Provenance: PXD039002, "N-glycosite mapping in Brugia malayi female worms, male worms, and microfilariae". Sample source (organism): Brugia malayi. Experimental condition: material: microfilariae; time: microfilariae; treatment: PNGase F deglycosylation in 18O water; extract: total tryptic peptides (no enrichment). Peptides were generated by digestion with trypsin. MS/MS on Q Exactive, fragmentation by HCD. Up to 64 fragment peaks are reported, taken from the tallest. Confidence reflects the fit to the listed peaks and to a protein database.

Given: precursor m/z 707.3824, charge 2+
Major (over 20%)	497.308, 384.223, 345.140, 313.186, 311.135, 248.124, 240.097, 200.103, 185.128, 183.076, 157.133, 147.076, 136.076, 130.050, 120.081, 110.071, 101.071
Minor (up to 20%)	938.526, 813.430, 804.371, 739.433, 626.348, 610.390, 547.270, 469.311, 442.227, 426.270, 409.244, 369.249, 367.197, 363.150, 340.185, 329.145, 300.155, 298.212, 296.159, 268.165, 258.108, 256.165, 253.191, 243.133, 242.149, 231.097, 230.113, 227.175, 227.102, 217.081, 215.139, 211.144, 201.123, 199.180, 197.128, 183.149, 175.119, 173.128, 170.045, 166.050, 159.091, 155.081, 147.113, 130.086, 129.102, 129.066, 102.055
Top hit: AQIALLEQALDTQ
Assignment confidence: very strong, 99%
Runners-up: -
Molecular formula: C61H104N16O22 | Monoisotopic mass: 1412.7511 Da | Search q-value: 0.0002 | Organism: Brugia malayi | Measured neutral mass: 1412.750 Da | Residues whose order the peaks leave open: A1-Q2
Fragment matches: {"b2": 200.103, "y1": 147.076, "y1-NH3": 130.050, "b3": 313.186, "int. IA": 185.128, "y2": 248.124, "int. IA-CO": 157.133, "b2-NH3": 183.076, "b4": 384.223, "int. EQA-H2O": 311.135, "int. EQ-H2O": 240.097, "b5": 497.308, "y3-H2O": 345.140, "immonium Q": 101.071, "y1-H2O": 129.066, "int. IAL": 298.212, "int. LE": 243.133, "int. LL-CO": 199.180, "immonium E": 102.055, "b3-NH3": 296.159, "int. DT": 217.081, "b7": 739.433, "int. QI": 242.149, "b6": 610.390, "y2-H2O": 230.113, "int. LL": 227.175, "int. LE-CO": 215.139, "int. LEQA": 442.227, "y2-NH3": 231.097, "int. EQ": 258.108, "y7": 804.371, "b9": 938.526, "b4-NH3": 367.197, "int. EQA": 329.145, "int. QIAL": 426.270, "int. ALD": 300.155, "y5": 547.270, "y3": 363.150, "a5": 469.311}